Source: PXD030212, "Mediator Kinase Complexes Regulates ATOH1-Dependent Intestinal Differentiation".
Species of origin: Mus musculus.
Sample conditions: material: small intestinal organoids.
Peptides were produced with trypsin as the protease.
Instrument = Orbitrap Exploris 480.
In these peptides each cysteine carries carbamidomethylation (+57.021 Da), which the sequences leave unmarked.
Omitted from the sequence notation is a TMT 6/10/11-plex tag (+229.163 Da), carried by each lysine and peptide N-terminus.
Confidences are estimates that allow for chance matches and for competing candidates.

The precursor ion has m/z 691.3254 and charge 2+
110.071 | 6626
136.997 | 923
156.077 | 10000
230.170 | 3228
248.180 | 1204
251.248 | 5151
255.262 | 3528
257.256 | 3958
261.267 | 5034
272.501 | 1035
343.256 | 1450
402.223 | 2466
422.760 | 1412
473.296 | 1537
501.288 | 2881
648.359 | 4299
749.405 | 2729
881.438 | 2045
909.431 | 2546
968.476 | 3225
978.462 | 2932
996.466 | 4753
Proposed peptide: GDVFTCSVMH
ID confidence: 0.99
Elemental formula: C56[13C]4H93N14[15N]O18S2; Mass error: -0.5 ppm; Share of listed intensity explained: 68%; Bond coverage: 7 of 9; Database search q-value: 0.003
Fragment ions: 156.08 y1, 402.22 b2, 501.29 b3, 648.36 b4, 749.41 b5, 909.43 b6, 996.47 b7, 978.46 b7-18, 473.30 a3, 881.44 a6, 968.48 a7, 110.07 immonium H, 230.17 cleaved tag